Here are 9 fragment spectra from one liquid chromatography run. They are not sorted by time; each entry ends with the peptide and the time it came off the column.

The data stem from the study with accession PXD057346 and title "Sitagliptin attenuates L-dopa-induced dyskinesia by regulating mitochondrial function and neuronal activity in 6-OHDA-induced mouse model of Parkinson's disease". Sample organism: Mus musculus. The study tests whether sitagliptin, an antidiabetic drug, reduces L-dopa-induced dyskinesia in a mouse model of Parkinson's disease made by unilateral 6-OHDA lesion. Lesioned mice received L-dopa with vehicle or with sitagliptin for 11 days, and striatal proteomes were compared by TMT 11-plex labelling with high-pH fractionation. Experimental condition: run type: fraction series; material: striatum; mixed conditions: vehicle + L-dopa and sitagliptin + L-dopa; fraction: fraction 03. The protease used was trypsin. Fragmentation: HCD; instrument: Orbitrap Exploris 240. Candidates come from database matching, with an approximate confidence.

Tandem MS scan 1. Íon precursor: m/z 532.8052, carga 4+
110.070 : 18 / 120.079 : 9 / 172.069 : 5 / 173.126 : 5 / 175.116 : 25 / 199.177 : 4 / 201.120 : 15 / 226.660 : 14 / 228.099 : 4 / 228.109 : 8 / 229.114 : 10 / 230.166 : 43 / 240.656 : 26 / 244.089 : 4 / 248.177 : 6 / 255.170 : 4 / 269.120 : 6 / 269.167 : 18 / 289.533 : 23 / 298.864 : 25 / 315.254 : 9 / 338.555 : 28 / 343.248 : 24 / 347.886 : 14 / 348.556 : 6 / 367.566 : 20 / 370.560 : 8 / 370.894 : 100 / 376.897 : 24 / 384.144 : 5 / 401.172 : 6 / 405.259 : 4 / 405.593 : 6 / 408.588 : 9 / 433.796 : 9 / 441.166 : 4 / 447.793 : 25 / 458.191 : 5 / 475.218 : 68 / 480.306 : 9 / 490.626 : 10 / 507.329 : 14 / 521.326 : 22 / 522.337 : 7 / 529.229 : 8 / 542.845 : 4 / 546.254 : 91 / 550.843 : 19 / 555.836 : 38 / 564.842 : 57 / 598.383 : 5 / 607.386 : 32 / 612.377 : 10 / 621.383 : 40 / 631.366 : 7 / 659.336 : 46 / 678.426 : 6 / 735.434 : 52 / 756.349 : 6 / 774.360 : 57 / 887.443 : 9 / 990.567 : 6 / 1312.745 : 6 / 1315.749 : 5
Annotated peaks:
mz,ion
175.116,y1 +R
475.218,y4 +GNE
546.254,y5 +A
659.336,y6 +L
774.360,y7 +D
887.443,y8 +I
343.248,b1 +(tmt)-L
480.306,b2 +H
240.656,b2^2
269.167,b3^2 +G
447.793,b4^2 +K(tmt)
298.864,b4^3
521.326,b5^2 +F
347.886,b5^3
564.842,b6^2 +S
376.897,b6^3
621.383,b7^2 +L
735.434,b9^2 +ID
490.626,b9^3
401.172,y3-17
458.191,y4-17
529.229,y5-17
756.349,y7-18
555.836,b6-18^2
612.377,b7-18^2
315.254,a1
172.069,int GN
173.126,int SL-28
201.120,int SL
229.114,int ID
244.089,int NE
110.070,imm H
120.079,imm F
230.166,intact tag
What it could be:
* (tmt)-LHGK(tmt)FSLIDLAGNER, firm
RT: 65.5 min

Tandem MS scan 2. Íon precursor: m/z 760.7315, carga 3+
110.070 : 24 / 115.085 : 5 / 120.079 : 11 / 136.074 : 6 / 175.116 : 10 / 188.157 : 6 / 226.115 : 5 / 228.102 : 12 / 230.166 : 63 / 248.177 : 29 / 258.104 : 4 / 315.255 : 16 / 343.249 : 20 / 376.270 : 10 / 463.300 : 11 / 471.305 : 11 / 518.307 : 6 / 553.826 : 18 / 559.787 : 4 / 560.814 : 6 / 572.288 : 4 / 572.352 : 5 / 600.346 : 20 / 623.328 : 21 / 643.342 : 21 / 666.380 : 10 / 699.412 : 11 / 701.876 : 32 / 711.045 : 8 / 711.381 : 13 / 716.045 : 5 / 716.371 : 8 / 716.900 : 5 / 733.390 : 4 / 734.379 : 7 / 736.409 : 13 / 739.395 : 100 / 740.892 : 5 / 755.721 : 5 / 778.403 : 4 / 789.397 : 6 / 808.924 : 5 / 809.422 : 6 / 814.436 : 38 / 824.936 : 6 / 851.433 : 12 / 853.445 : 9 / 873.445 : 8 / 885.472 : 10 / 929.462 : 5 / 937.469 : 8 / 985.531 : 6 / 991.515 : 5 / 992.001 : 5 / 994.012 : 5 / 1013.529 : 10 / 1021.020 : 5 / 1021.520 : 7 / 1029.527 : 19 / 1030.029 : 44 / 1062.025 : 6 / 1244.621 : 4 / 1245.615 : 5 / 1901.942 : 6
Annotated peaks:
mz,ion
376.270,y1 +K(tmt)
463.300,y2 +S
623.328,y3 +C(cam)
736.409,y4 +I
851.433,y5 +D
560.814,y7^2 +LR
343.249,b1 +(tmt)-I
471.305,b2 +Q
600.346,b3 +E
699.412,b4 +V
814.436,b5 +D
885.472,b6 +A
1013.529,b7 +Q
315.255,a1
572.352,a3
985.531,a7
739.395,parent-64^3
230.166,intact tag
What it could be:
* (tmt)-IQEVDAQM(ox)LRDIC(cam)SK(tmt), firm
RT: 60.6 min

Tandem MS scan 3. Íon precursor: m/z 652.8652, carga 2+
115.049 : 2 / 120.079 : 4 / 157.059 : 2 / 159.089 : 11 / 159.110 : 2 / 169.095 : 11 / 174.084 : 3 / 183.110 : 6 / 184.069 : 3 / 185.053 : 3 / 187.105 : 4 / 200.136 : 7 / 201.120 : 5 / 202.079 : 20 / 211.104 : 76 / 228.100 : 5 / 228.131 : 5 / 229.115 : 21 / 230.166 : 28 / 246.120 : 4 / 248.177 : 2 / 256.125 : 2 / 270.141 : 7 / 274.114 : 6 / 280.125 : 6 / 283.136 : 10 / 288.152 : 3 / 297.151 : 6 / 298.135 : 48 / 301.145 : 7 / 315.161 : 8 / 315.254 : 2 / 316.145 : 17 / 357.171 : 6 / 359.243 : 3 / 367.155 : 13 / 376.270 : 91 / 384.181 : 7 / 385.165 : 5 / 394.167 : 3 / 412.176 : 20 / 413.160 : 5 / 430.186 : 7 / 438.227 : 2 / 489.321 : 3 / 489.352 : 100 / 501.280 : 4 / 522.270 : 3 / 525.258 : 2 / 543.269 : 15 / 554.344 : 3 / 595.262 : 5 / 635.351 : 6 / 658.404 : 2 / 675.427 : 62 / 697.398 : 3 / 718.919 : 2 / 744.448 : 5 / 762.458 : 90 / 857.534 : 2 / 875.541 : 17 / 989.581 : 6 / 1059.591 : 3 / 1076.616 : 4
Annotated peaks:
mz,ion
376.270,y1 +K(tmt)
489.352,y2 +L
675.427,y3 +W
762.458,y4 +S
875.541,y5 +L
989.581,y6 +N
1076.616,y7 +S
229.115,b2 +(ac)-SV
316.145,b3 +S
430.186,b4 +N
543.269,b5 +L
359.243,y1-17
658.404,y3-17
744.448,y4-18
857.534,y5-18
1059.591,y7-17
211.104,b2-18
298.135,b3-18
412.176,b4-18
413.160,b4-17
525.258,b5-18
201.120,a2
288.152,a3
159.110,int VS-28
169.095,int VS-18
174.084,int SN-28
184.069,int SN-18
187.105,int VS
200.136,int NL-28
202.079,int SN
228.131,int NL
246.120,int SW-28
274.114,int SW
283.136,int VSN-18
297.151,int SNL-18
301.145,int VSN
315.161,int SNL
159.089,imm W
230.166,intact tag
What it could be:
* (ac)-SVSNLSWLK(tmt), firm
RT: 97.7 min

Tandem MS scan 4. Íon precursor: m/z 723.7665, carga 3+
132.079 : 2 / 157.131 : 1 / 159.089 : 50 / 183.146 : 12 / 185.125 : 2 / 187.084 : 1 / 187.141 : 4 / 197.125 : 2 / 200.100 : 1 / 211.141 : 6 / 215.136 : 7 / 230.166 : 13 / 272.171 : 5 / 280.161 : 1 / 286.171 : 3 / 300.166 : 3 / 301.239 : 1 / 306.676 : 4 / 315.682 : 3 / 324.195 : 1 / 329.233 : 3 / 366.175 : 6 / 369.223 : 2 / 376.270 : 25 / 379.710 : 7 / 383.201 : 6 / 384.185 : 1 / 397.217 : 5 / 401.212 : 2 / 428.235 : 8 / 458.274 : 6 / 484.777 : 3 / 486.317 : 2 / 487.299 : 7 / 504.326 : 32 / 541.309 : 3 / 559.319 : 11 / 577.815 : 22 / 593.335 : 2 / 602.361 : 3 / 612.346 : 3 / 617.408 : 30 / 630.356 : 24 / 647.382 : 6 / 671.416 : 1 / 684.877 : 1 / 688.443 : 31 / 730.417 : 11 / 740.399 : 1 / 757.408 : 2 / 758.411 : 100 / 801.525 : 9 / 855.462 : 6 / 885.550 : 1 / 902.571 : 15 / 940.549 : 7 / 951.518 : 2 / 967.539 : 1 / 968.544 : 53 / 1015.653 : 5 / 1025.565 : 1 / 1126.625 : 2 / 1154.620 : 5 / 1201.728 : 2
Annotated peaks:
mz,ion
376.270,y1 +K(tmt)
504.326,y2 +Q
617.408,y3 +L
688.443,y4 +A
801.525,y5 +L
902.571,y6 +T
1015.653,y7 +I
1201.728,y8 +W
329.233,b1 +(tmt)-V
458.274,b2 +E
559.319,b3 +T
630.356,b4 +A
758.411,b5 +Q
855.462,b6 +P
968.544,b7 +L
1154.620,b8 +W
486.317,y2-18
487.299,y2-17
671.416,y4-17
885.550,y6-17
541.309,b3-18
612.346,b4-18
740.399,b5-18
951.518,b7-17
301.239,a1
602.361,a4
730.417,a5
940.549,a7
1126.625,a8
157.131,int LA-28
183.146,int PL-28
185.125,int LA
187.141,int IT-28
197.125,int IT-18
200.100,int AQ
211.141,int PL
215.136,int IT
272.171,int LW-28
286.171,int TLA
300.166,int LW
383.201,int WIT-18
397.217,int PLW
401.212,int WIT
159.089,imm W
230.166,intact tag
What it could be:
* (tmt)-VETAQPLWITLALQK(tmt), firm
RT: 112.1 min

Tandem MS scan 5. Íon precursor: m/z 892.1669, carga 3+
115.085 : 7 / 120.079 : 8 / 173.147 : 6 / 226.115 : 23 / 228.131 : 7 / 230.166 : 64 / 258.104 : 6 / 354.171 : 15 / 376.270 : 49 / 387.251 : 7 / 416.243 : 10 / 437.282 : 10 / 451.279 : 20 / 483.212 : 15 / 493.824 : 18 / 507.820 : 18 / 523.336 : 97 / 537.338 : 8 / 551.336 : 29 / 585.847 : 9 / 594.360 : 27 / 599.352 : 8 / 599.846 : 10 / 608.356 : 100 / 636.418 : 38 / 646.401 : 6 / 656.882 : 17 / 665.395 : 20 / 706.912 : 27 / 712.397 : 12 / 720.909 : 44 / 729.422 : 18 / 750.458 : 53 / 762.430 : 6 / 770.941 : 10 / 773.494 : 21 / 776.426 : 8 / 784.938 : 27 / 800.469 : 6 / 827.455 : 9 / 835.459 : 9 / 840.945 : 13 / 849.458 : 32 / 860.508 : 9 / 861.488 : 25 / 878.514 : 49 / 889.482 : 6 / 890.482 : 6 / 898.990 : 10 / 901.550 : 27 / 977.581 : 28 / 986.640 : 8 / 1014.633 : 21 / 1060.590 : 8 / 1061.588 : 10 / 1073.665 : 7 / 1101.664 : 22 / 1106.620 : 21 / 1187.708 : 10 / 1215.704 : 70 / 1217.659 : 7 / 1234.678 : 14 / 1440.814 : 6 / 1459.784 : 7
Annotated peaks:
mz,ion
376.270,y1 +K(tmt)
523.336,y2 +F
636.418,y3 +I
750.458,y4 +N
878.514,y5 +Q
977.581,y6 +V
1106.620,y7 +E
1234.678,y8 +Q
1459.784,y10 +PQ
416.243,b1 +(tmt)-W
773.494,b2 +K(tmt)
387.251,b2^2
901.550,b3 +Q
451.279,b3^2
1014.633,b4 +L
507.820,b4^2
1101.664,b5 +S
551.336,b5^2
1215.704,b6 +N
608.356,b6^2
656.882,b7^2 +P
1440.814,b8 +Q
720.909,b8^2
784.938,b9^2 +Q
849.458,b10^2 +E
898.990,b11^2 +V
861.488,y5-17
1217.659,y8-17
599.352,b6-18^2
599.846,b6-17^2
712.397,b8-17^2
776.426,b9-17^2
840.945,b10-17^2
890.482,b11-17^2
986.640,a4
1073.665,a5
1187.708,a6
226.115,int PQ
228.131,int VQ
258.104,int QE
354.171,int PQQ
483.212,int PQQE
120.079,imm F
230.166,intact tag
What it could be:
* (tmt)-WK(tmt)QLSNPQQEVQNIFK(tmt), firm
RT: 80.2 min

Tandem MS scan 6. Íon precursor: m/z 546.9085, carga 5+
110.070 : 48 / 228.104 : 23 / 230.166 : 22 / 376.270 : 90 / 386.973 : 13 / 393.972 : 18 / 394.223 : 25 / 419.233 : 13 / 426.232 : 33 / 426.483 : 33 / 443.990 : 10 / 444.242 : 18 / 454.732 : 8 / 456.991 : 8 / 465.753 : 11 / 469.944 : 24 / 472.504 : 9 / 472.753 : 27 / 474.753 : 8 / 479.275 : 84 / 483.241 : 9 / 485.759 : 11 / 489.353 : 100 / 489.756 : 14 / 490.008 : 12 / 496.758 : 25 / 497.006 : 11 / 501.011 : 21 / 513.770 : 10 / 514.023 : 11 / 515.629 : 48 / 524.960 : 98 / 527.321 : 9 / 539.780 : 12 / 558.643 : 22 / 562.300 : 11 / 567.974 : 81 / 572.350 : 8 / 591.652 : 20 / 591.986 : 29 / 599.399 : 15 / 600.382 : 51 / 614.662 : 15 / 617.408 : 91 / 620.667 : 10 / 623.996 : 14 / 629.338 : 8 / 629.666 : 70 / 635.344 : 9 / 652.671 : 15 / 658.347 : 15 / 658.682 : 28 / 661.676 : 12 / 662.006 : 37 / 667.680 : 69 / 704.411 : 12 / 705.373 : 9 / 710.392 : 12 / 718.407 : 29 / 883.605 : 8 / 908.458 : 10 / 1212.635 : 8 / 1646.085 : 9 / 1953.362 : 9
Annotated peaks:
mz,ion
376.270,y1 +K(tmt)
489.353,y2 +L
617.408,y3 +Q
908.458,b5
454.732,b5^2
483.241,b6^2 +G
539.780,b7^2 +L
718.407,b8^2 +K(tmt)
479.275,b8^3
524.960,b9^3 +H
567.974,b10^3 +E
591.652,b11^3 +A
629.666,b12^3 +N
667.680,b13^3 +N
705.373,b14^3 +L
599.399,y3-18
600.382,y3-17
110.070,imm H
230.166,intact tag
591.986,b11^3 13C
What it could be:
* (tmt)-RTYEEGLK(tmt)HEANNLQLK(tmt), firm
RT: 49.0 min

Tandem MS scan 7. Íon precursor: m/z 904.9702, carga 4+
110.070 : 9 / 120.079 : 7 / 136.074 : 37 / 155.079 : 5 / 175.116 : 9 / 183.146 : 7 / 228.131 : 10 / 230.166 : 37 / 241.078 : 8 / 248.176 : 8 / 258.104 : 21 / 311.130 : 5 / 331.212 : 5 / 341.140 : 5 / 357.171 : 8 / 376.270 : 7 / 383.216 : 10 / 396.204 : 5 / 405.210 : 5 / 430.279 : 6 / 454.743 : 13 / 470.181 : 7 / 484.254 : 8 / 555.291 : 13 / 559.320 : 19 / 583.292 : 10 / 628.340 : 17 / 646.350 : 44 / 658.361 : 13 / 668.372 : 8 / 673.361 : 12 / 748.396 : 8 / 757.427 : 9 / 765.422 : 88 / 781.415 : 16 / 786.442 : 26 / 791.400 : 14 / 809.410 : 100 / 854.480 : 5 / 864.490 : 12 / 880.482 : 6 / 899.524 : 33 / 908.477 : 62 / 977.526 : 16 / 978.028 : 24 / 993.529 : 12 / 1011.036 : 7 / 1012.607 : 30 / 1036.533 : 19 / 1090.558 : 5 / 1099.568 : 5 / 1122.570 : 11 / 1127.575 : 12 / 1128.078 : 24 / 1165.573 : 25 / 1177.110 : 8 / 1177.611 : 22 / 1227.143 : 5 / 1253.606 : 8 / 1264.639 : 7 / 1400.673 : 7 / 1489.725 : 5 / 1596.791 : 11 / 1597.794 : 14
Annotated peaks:
mz,ion
175.116,y1 +R
484.254,y4 +HTA
555.291,y5 +A
668.372,y6 +L
765.422,y7 +P
383.216,y7^2
864.490,y8 +V
993.529,y9 +E
1122.570,y10 +E
1253.606,y11 +M
1400.673,y12 +F
1596.791,y14 +PV
977.526,y15^2 +K(tmt)
1127.575,y18^2 +GQD
1177.110,y19^2 +V
331.212,b1 +(tmt)-T
430.279,b2 +V
559.320,b3 +E
646.350,b4 +S
809.410,b5 +Y
908.477,b6 +V
1036.533,b7 +Q
1165.573,b8 +E
1264.639,b9 +V
1011.036,b14^2
748.396,y7-17
1090.558,y17-17^2
628.340,b4-18
791.400,b5-18
781.415,a5
880.482,a6
228.131,int VQ
258.104,int QE
357.171,int VQE
658.361,int GQDK(tmt)
110.070,imm H
120.079,imm F
136.074,imm Y
230.166,intact tag
978.028,y15^2 13C
1128.078,y18^2 13C
1177.611,y19^2 13C
1597.794,y14 13C
What it could be:
* (tmt)-TVESYVQEVVGQDK(tmt)PVFMEEVPLAHTAR, firm
RT: 98.8 min

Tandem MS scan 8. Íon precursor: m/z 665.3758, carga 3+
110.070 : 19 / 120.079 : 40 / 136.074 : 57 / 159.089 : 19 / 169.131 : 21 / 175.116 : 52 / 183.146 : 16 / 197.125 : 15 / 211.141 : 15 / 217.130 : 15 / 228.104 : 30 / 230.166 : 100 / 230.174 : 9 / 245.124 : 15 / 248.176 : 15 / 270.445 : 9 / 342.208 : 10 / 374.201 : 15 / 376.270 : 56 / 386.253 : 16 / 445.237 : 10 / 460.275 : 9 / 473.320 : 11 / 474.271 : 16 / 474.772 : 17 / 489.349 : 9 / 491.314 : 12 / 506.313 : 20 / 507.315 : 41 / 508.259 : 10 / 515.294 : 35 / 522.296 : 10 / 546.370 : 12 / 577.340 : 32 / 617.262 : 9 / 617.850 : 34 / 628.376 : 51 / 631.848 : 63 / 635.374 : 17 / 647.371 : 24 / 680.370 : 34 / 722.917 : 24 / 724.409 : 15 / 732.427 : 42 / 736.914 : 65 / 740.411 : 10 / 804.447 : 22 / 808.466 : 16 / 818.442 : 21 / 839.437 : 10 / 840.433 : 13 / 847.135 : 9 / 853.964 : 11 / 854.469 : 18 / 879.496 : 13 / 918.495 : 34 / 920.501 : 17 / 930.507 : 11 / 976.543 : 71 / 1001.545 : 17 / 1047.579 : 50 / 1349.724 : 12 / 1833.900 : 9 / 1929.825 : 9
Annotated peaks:
mz,ion
175.116,y1 +R
522.296,y4 +YAL
635.374,y5 +L
732.427,y6 +P
879.496,y7 +F
976.543,y8 +P
1047.579,y9 +A
740.411,y12^2 +LYR
854.469,y14^2 +VE
386.253,b2 +(tmt)-GV
515.294,b3 +E
628.376,b4 +L
474.271,b6^2 +YR
631.848,b9^2 +APF
680.370,b10^2 +P
736.914,b11^2 +L
818.442,b12^2 +Y
853.964,b13^2 +A
342.208,y3-17
1349.724,y11-17
930.507,b6-17
1001.545,b7-17
183.146,int PL-28
211.141,int PL
217.130,int PF-28
245.124,int PF
374.201,int PLY
445.237,int PLYA
120.079,imm F
136.074,imm Y
230.166,intact tag
474.772,b6^2 13C
What it could be:
* (tmt)-GVELYRAPFPLYALR, firm
RT: 87.0 min

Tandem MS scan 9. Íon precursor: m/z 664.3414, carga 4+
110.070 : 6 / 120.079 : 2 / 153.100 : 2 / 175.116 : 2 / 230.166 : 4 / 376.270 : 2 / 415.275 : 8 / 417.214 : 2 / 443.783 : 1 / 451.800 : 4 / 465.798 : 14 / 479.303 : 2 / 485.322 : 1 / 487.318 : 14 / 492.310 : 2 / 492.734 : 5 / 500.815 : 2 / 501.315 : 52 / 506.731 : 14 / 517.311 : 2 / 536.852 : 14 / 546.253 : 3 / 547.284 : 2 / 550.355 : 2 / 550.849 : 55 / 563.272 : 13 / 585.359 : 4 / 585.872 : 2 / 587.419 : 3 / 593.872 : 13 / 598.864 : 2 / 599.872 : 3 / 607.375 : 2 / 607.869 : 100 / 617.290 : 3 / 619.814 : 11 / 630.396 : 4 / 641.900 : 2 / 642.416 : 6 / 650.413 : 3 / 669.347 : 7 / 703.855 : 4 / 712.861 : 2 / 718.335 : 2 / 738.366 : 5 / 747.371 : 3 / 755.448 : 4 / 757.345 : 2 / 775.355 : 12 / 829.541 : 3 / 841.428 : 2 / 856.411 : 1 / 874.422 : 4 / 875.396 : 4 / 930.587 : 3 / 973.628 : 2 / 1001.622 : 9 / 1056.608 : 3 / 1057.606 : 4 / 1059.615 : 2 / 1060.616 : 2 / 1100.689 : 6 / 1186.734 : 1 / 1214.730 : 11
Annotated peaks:
mz,ion
175.116,y1 +R
417.214,y3 +QN
546.253,y4 +E
617.290,y5 +A
718.335,y6 +T
775.355,y7 +G
874.422,y8 +V
547.284,b3 +(tmt)-STE
875.396,b6 +PC(cam)A
506.731,b7^2 +H
563.272,b8^2 +L
619.814,b9^2 +L
669.347,b10^2 +V
712.861,b11^2 +S
841.428,b14^2 +SIG
757.345,y7-18
856.411,y8-18
703.855,b11-18^2
747.371,b12-18^2
110.070,imm H
230.166,intact tag
What it could be:
* (tmt)-STEPC(cam)AHLLVSSIGVVGTAEQNR, firm
RT: 69.4 min